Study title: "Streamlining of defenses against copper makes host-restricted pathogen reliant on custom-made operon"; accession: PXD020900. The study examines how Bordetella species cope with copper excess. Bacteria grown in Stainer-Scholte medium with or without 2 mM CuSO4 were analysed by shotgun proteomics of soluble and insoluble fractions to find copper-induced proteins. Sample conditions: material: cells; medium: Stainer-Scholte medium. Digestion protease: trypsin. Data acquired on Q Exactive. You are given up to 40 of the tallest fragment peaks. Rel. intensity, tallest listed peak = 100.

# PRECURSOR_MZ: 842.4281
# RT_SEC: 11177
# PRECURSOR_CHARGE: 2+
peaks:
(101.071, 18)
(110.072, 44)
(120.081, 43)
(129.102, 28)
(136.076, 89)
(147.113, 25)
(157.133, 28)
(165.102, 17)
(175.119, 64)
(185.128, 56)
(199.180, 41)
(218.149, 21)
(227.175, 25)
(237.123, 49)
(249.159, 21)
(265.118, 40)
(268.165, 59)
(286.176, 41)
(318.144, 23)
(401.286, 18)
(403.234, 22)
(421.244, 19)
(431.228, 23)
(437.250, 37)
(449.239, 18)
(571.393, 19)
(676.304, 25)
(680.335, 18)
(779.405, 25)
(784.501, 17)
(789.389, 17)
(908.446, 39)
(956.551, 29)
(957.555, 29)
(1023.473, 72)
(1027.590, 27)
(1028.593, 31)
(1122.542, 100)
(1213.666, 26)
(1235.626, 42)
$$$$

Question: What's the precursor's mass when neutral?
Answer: Mass (neutral) 1682.842 Da, computed as (m/z − 1.00728) × 2.

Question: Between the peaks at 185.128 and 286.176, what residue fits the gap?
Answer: A gap of 101.048 fits threonine (T), residue mass 101.048.

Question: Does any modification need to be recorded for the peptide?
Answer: No, none.

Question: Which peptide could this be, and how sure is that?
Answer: {"LATYIVDEVQDVYR": "90%"}

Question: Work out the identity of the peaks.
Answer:
101.071,immonium Q
136.076,immonium Y
157.133,a2
175.119,y1
185.128,b2
237.123,int(TY-CO)
265.118,int(TY)
268.165,b3-H2O
286.176,b3
421.244,a4
431.228,b4-H2O
437.250,y3
449.239,b4
680.335,y5
779.405,y6
908.446,y7
1023.473,y8
1122.542,y9
1235.626,y10

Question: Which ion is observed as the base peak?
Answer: For m/z 1122.542, the assignment is y9: the last 9 residues (VDEVQDVYR), charge 1+.

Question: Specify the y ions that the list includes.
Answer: y1, y3, y5, y6, y7, y8, y9 and y10.

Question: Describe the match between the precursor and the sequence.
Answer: The theoretical value, m/z 842.4331, yields a relative error of -5.9 ppm.